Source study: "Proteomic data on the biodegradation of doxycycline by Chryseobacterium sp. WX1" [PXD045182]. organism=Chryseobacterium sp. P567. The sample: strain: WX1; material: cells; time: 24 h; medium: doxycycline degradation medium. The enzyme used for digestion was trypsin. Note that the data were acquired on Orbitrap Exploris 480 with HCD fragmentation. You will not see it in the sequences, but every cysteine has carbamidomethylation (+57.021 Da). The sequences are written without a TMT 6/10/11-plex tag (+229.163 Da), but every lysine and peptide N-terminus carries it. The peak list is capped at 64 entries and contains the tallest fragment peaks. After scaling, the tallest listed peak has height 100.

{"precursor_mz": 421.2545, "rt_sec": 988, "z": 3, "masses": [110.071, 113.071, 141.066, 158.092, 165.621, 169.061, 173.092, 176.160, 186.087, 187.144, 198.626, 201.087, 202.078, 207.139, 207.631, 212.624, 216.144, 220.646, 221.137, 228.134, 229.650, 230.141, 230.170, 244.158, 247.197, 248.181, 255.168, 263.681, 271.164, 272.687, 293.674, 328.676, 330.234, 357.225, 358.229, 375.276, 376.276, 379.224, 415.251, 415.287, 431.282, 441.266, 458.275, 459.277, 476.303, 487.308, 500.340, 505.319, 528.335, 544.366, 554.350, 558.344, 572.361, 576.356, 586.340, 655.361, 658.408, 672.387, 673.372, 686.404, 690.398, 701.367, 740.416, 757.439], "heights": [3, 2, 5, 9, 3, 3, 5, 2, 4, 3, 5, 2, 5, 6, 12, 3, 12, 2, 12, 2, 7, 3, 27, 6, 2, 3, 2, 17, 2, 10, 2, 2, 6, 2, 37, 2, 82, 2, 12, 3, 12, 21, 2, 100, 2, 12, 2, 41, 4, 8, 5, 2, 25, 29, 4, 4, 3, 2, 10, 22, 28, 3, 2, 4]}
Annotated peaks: 376.276 [y1], 505.319 [y2], 576.356 [y3], 690.398 [y4], 358.229 [b1], 459.277 [b2], 572.361 [b3], 686.404 [b4], 757.439 [b5], 487.308 [y2-H2O], 244.158 [y2-H2O++], 558.344 [y3-H2O], 672.387 [y4-H2O], 673.372 [y4-NH3], 441.266 [b2-H2O], 554.350 [b3-H2O], 740.416 [b5-NH3], 330.234 [a1], 431.282 [a2], 544.366 [a3], 658.408 [a4], 415.251 [precursor-H2O+++], 158.092 [int(NA-CO)], 173.092 [int(AE-CO)], 186.087 [int(NA)], 201.087 [int(AE)], 228.134 [int(IN)], 230.170 [whole tag]
Sequence: QTINAEK (prob. 0.99)
Modifications: only the fixed ones
Molecular formula: C49[13C]8H98N12[15N]2O17
Calculated mass: 1260.7443 Da
Matched intensity: 77%
Bonds covered: 6 of 6
Measured neutral mass: 1260.742 Da